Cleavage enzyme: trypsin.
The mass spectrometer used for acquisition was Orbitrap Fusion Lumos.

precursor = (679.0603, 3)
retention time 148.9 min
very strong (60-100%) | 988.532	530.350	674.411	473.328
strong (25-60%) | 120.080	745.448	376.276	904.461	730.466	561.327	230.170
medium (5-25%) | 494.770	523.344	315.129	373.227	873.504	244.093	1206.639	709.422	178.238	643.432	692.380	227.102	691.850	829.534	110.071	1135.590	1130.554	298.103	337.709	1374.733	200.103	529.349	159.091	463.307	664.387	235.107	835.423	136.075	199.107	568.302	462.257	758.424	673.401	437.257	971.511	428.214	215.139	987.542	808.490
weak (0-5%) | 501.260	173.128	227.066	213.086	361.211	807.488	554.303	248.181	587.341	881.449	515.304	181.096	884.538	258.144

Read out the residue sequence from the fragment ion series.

A neutral mass of 2034.159 Da follows from the precursor at m/z 679.0603 with charge 3+.

y fragments, read from the C-terminus, starting with one water and one proton (19.018):
y1 376.276: +357.258 = K(+229.16)
y2 473.328: +97.052 = P
y3 530.350: +57.022 = G
y4 643.432: +113.082 = L/I
y5 730.466: +87.034 = S
y6 829.534: +99.068 = V
End of the y ladder to MH+: 1205.63 = residues not identified by this step

Reading the b ions from the N-terminus, with a proton (1.007) as the start:
b1 361.211: +360.204 = M with the terminal +229.16
b2 462.257: +101.046 = T
b3 561.327: +99.070 = V
b4 674.411: +113.084 = L/I
b5 745.448: +71.037 = A
b6 873.504: +128.056 = Q
b7 988.532: +115.028 = D
b9 1206.639: +218.107 = possibly A + F (order not shown)

That gives [+229.1629]-MTVLAQD(218.107 Da)VSLGPK[+229.1629]; these steps do not settle the rest. Any L could be I.

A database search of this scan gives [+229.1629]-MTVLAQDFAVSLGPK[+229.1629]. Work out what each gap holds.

FA accounts for the 218.107 gap (calc. 218.106).
The whole peptide comes to 2034.159 Da, against 2034.159 measured.

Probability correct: 0.99
What each peak is: 120.080 is immonium F | 200.103 is int. AQ | 230.170 is whole tag | 244.093 is int. QD | 258.144 is int. AVS | 315.129 is int. AQD | 361.211 is b1 | 376.276 is y1 | 428.214 is int. LAQD | 462.257 is b2 | 473.328 is y2 | 530.350 is y3 | 561.327 is b3 | 643.432 is y4 | 674.411 is b4 | 730.466 is y5 | 745.448 is b5 | 829.534 is y6 | 873.504 is b6 | 971.511 is b7-NH3 | 988.532 is b7 | 1206.639 is b9 | 1374.733 is b11-H2O